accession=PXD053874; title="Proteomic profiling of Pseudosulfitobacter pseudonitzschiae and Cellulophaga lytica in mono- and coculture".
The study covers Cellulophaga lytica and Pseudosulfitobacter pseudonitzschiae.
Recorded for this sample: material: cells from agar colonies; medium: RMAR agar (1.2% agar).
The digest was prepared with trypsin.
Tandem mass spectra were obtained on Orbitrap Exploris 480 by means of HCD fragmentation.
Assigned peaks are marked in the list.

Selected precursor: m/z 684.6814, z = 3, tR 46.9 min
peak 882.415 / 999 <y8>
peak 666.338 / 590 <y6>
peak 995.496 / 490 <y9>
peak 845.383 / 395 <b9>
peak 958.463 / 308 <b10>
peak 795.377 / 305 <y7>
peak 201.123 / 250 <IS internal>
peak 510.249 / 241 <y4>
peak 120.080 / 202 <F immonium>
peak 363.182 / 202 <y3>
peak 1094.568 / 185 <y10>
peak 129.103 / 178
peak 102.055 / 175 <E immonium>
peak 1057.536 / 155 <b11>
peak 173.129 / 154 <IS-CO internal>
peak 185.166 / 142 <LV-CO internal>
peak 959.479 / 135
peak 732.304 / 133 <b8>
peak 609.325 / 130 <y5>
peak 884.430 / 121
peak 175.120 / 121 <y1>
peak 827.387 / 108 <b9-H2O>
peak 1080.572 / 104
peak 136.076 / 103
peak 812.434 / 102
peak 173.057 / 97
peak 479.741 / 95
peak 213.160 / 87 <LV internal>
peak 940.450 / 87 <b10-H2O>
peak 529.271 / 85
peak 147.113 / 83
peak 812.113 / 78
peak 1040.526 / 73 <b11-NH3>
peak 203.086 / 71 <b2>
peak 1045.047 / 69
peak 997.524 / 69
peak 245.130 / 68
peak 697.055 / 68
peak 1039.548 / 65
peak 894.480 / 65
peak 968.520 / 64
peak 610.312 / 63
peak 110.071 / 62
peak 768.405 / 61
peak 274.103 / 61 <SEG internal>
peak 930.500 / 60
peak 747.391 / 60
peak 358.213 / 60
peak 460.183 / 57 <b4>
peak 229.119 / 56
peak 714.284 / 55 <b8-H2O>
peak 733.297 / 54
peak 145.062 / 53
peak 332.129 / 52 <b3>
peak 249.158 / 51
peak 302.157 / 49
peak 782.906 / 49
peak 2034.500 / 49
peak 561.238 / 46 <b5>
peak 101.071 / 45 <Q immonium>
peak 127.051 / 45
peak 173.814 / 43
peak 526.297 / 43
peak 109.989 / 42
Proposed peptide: MAEQTGGGILVISEGVFGMR (high, 99%)
Modified residues: none | Formula: C88H146N24O28S2 | Mass error: +2.1 ppm | Intensity explained: 70% | Neutral mass: 2051.022 Da | Residues whose order the peaks leave open: M1-A2, G18-M19